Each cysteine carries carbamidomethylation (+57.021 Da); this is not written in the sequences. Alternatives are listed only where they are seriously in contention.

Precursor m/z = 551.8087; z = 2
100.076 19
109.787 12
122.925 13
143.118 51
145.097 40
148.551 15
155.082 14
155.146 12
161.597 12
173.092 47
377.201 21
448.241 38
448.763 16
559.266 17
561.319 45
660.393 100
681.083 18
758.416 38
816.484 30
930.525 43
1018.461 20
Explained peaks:
mz,ion
377.201,y3+ +TEK
448.241,y4+ +A
561.319,y5+ +L
660.393,y6+ +V
816.484,y8+ +GV
930.525,y9+ +N
173.092,b2+ +AT
155.082,b2-H2O+
145.097,a2+
Candidate: ATNGVVLATEK
Probability correct: 0.99
Modifications: none
Formula: C47H83N13O17
Monoisotopic mass: 1101.6030 Da
Precursor error: -0.1 ppm
Matched intensity: 61%
Backbone bonds with an ion: 6 of 10
Order taken from the database: A1-T2, G4-V5, T9-K11

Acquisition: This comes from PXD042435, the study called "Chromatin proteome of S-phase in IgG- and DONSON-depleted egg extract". Biological source: Xenopus laevis. Proteins were digested with trypsin. The mass spectrometer used for acquisition was Orbitrap Fusion Lumos.